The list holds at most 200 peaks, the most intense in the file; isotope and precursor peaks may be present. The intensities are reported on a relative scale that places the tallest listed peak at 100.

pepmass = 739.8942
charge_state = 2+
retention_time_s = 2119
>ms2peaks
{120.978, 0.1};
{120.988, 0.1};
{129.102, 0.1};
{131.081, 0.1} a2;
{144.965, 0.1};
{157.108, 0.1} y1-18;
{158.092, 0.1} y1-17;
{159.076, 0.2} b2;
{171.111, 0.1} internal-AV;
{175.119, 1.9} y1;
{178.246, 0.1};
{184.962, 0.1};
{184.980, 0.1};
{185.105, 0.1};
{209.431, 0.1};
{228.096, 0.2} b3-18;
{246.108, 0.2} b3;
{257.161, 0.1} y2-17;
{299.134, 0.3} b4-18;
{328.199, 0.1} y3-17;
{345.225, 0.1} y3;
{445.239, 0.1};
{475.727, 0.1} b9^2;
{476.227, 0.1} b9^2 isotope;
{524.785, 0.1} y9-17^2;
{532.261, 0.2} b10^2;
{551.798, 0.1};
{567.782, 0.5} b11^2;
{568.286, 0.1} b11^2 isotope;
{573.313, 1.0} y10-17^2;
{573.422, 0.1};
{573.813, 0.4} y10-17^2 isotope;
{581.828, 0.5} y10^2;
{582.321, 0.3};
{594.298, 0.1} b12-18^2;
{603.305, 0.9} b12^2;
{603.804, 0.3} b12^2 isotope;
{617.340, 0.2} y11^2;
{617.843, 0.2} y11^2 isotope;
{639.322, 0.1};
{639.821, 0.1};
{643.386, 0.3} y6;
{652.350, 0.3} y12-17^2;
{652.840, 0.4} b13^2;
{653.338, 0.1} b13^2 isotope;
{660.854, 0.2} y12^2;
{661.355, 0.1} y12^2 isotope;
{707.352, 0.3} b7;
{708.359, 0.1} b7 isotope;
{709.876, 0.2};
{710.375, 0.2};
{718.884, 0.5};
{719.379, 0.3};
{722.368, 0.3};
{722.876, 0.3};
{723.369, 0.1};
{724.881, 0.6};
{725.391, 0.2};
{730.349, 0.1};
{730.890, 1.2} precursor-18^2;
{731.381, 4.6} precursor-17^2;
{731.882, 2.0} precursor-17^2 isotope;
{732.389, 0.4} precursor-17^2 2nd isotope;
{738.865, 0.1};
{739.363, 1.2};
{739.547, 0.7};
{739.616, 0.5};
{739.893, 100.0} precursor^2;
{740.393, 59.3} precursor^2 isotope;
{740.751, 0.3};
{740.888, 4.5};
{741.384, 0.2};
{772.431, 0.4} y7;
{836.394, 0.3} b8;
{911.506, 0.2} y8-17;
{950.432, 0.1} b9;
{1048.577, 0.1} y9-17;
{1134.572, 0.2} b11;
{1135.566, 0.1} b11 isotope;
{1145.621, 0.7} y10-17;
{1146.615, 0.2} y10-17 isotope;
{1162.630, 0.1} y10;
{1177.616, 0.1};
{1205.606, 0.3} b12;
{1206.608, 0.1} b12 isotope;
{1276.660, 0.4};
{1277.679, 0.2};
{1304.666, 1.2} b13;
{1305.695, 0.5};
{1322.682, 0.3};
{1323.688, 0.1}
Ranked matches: {"SASAPHRENLAAVR": "secure, 99%"}
Modifications: none
Calculated monoisotopic mass: 1477.7750 Da
Explained intensity: 93%
Backbone bonds with an ion: 10 of 13
Precursor neutral mass: 1477.774 Da

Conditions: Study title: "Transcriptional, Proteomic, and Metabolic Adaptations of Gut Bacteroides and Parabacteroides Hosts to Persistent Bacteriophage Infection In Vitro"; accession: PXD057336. Digested with trypsin. Mass spectrometer Orbitrap Exploris 480, fragmentation HCD.